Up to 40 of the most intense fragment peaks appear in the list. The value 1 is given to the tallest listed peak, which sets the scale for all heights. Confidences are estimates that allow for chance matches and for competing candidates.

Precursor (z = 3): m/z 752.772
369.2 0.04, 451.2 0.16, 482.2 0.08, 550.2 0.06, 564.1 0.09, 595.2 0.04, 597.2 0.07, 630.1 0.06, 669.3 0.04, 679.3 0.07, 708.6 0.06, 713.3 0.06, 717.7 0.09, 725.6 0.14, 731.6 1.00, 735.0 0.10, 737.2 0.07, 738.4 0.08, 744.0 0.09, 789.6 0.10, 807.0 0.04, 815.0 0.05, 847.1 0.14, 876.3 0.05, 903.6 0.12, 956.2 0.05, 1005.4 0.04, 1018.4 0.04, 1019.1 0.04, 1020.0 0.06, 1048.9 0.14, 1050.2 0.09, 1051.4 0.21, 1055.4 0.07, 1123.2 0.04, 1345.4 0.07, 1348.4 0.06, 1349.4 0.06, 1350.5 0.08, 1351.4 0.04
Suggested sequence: (+304.21)-K(+304.21)PEPEM(+15.99)LQDLK(+304.21)
Assignment confidence: confident
Modified residues: a TMTpro tag on the N-terminus, a TMTpro tag on K1, oxidation on M6 and a TMTpro tag on K11
Theoretical neutral mass: 2255.3017 Da
Matched intensity: 26%
Bonds covered: 7 of 10
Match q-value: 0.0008
Observed mass: 2255.294 Da
Stretches of unproven order: P2-E3, P4-E5, M6-L7
Fragment assignments:
y1: 451.2
y2: 564.1
y3: 679.3
b1: 737.2
b1²⁺: 369.2
b3²⁺: 482.2
b5²⁺: 595.2
b7²⁺: 725.6
b8²⁺: 789.6
b9²⁺: 847.1
b10²⁺: 903.6

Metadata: Taxonomy: Bacillus phage SPO1. The sample: material: phage-infected cell lysate; extract: soluble protein after heat treatment (PISA); multiplexed conditions: buffer control, 3′3′-cGAMP 200 µM, 3′3′-cGG 200 µM; heat gradient 48–58 °C. Protein digestion was performed with trypsin. Setup: Orbitrap Eclipse, CID. Fragment masses are of low resolution, good to about 0.5 m/z.